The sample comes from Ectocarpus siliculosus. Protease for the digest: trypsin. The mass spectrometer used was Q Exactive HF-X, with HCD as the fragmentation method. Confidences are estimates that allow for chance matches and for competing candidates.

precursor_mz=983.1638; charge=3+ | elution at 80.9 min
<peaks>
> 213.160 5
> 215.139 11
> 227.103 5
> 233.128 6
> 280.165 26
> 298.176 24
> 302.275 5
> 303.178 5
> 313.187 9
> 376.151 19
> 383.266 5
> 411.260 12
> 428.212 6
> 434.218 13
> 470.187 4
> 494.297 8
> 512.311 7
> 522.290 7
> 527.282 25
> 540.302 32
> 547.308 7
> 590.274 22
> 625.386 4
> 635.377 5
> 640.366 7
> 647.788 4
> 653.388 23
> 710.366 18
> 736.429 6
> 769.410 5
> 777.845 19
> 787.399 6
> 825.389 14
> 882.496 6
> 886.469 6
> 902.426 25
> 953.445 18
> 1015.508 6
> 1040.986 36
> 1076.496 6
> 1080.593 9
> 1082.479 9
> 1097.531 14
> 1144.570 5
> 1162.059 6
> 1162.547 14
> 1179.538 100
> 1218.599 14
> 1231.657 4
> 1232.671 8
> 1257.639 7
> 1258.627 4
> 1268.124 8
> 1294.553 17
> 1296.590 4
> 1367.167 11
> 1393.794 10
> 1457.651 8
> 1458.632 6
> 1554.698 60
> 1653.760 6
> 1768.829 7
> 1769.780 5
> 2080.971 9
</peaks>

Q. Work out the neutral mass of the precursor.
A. A neutral mass of 2946.470 Da follows from (m/z − 1.00728) × 3.

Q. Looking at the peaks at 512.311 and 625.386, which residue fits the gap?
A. The gap amounts to 113.075; the matching residue is leucine or isoleucine (L/I) at residue mass 113.084.

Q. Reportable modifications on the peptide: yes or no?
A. No reportable modification.

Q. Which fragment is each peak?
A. int VL at 213.160; b2+ at 215.139; int PE at 227.103; int PTV-H2O at 280.165; int PTV at 298.176; y2+ at 303.178; int PSK at 313.187; int PYD at 376.151; int IPTV at 411.260; int PSKD at 428.212; y3+ at 434.218; int DPEQ at 470.187; b5-H2O+ at 494.297; b5+ at 512.311; int PSKDV at 527.282; int PTVLE at 540.302; y4+ at 547.308; y9++ at 590.274; b6+ at 625.386; y10++ at 647.788; int PTVLEI at 653.388; y5+ at 710.366; b7-H2O+ at 736.429; y12++ at 777.845; y6+ at 825.389; y7+ at 953.445; y17++ at 1040.986; y8+ at 1082.479; y18++ at 1097.531; y19++ at 1162.059; y9+ at 1179.538; y20++ at 1218.599; b22++ at 1257.639; y21++ at 1268.124; y10+ at 1294.553; y23++ at 1367.167; b13+ at 1393.794; y11+ at 1457.651; y12+ at 1554.698; y13+ at 1653.760; y17+ at 2080.971

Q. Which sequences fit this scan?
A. TIPTVLEIPSKDVPYDPEQDYIMQR
ID confidence: very high
Other candidates: none

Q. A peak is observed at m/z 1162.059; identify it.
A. Ion y19++ is the peak at m/z 1162.059: the last 19 residues (EIPSKDVPYDPEQDYIMQR), charge 2+.

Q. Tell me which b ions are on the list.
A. b2, b5, b6, b13 and b22.

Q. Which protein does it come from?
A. V-type proton ATPase subunit F (Esi_0143_0068, D7FKE2), residues 83 to 107.

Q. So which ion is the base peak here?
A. The ion at m/z 1179.538 is y9+, corresponding to the last 9 residues (PEQDYIMQR), charge 1+.